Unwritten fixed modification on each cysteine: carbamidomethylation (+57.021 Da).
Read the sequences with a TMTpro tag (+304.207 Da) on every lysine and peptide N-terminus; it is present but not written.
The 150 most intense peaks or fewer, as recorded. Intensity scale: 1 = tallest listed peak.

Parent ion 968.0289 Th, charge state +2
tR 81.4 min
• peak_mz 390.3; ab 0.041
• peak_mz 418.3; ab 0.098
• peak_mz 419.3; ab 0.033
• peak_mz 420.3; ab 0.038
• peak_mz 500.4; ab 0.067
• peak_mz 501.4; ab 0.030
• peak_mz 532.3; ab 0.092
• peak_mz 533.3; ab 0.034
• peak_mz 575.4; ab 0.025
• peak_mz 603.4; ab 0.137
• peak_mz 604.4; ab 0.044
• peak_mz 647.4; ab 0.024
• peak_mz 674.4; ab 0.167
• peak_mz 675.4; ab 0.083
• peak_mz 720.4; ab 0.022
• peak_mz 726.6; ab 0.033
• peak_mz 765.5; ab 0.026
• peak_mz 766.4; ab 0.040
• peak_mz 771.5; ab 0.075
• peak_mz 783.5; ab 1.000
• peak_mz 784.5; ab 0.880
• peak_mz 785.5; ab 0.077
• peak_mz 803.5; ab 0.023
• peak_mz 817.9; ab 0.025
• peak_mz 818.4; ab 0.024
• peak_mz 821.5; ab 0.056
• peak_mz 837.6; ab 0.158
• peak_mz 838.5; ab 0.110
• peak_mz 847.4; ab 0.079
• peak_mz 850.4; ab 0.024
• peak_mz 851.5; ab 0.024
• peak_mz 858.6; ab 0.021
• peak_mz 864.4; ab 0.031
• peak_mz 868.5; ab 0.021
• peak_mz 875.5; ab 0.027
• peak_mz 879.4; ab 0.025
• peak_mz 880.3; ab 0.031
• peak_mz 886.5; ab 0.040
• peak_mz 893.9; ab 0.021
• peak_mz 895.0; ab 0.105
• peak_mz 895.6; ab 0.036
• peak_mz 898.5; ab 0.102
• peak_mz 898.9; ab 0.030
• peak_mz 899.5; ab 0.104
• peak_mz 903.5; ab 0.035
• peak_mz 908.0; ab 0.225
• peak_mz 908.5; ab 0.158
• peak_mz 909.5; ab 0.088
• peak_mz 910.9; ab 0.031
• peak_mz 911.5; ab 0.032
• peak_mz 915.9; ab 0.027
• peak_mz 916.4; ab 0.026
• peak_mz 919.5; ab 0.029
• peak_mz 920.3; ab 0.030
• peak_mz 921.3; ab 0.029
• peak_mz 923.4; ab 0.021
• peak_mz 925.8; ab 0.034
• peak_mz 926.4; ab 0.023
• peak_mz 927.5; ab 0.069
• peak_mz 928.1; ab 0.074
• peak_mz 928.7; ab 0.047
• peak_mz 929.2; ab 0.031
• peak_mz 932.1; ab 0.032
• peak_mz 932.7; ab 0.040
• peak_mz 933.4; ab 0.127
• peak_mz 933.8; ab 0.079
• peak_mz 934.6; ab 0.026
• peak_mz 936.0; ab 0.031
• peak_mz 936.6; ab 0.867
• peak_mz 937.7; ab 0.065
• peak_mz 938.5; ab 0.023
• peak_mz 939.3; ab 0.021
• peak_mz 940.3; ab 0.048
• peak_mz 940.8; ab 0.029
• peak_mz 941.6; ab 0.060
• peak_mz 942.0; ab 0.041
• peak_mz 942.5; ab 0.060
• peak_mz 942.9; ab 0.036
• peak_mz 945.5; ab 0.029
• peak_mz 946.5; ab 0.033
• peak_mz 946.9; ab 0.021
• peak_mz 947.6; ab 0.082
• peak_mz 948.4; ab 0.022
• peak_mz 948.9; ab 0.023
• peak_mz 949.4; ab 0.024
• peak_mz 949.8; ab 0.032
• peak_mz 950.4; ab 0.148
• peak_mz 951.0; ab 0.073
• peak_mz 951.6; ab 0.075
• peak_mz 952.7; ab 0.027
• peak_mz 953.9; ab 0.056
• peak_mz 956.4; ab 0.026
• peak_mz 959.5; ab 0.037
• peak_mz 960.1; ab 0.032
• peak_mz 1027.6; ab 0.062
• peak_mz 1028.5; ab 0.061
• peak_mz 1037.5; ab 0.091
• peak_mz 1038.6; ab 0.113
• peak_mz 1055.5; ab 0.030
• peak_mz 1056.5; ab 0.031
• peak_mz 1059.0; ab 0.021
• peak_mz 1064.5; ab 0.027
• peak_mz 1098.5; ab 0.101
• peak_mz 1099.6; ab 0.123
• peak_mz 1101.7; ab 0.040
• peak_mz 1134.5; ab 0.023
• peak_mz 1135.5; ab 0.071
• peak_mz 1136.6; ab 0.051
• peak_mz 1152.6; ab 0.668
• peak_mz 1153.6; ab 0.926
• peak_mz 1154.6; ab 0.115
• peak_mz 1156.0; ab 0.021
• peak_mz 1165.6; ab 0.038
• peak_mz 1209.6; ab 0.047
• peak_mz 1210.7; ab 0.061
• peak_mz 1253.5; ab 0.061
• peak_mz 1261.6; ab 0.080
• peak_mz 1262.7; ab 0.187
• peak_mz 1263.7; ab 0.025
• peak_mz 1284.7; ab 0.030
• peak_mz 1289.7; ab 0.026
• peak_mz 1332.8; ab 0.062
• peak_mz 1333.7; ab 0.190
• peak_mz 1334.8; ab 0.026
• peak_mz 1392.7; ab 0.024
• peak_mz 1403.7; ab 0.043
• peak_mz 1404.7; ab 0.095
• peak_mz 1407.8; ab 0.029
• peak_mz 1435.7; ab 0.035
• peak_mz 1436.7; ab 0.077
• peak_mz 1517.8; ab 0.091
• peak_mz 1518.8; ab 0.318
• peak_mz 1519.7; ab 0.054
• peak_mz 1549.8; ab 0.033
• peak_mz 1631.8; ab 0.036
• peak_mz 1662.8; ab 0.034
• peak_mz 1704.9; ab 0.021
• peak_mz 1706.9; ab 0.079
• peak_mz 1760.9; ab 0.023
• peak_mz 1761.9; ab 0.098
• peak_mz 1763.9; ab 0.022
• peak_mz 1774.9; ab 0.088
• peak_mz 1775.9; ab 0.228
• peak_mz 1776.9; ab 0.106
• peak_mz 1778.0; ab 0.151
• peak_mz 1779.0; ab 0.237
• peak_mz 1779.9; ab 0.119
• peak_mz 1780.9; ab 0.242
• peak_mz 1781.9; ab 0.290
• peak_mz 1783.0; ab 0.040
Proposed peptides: {"LNAAYAEDGPELLVR": "confident, 99%"}
Mods: only the fixed ones
Elemental formula: C80[13C]7H140N20[15N]2O27
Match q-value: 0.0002
Neutral mass: 1934.043 Da
Peaks accounted for:
- y4, 500.4
- y6 +PE, 726.6
- y7 +G, 783.5
- y8 +D, 898.5
- y9 +E, 1027.6
- y10 +A, 1098.5
- y11 +Y, 1261.6
- y12 +A, 1332.8
- y13 +A, 1403.7
- y14 +N, 1517.8
- b1 +L, 418.3
- b2 +N, 532.3
- b3 +A, 603.4
- b4 +A, 674.4
- b5 +Y, 837.6
- b6 +A, 908.5
- b7 +E, 1037.5
- b8 +D, 1152.6
- b9 +G, 1209.6
- b11 +PE, 1435.7
- y7-H2O, 765.5
- y7-NH3, 766.4
- b8-H2O, 1134.5
- b10-NH3, 1289.7
- a1, 390.3
- a3, 575.4
- a11, 1407.8
- b1 13C, 419.3
- y4 13C, 501.4
- b2 13C, 533.3
- b3 13C, 604.4
- b4 13C, 675.4
- b5 13C, 838.5
- b6 13C, 909.5

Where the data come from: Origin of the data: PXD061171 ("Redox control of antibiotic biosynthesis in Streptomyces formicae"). Source species: Streptomyces formicae. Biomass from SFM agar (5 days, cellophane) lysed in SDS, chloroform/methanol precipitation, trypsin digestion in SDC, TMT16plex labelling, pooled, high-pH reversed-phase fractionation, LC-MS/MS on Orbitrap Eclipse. Recorded for this sample: material: whole-cell biomass; medium: SFM agar; time: 5 days growth. The enzyme used for digestion was trypsin. The instrument in this experiment was Orbitrap Eclipse; ions were fragmented by CID. Fragment masses are of low resolution, good to about 0.5 m/z.